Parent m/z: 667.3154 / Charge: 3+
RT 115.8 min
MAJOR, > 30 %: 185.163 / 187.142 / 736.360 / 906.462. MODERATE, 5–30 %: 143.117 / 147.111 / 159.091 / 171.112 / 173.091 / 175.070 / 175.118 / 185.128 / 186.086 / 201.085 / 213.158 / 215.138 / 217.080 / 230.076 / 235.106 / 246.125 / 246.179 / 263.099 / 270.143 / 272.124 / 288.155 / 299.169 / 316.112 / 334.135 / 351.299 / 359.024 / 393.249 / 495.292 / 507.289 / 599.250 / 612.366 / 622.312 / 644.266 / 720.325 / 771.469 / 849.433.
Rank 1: SSIFDAEAC(cam)IGLNDNFVK, 0.90
Modified residues: carbamidomethylation on C9 | Precursor error: -5.7 ppm
Peak identities: y1+ at 147.111; b2+ at 175.070; y2+ at 246.179; b3-H2O+ at 270.143; int(AEA) at 272.124; b3+ at 288.155; int(DAE) at 316.112; int(FDA) at 334.135; y3+ at 393.249; y4+ at 507.289; y5+ at 622.312; y6+ at 736.360; y7+ at 849.433; y8+ at 906.462

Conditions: Biological source: Phaeocystis antarctica. The peptides come from proteins digested with trypsin. MS/MS acquired on Q Exactive.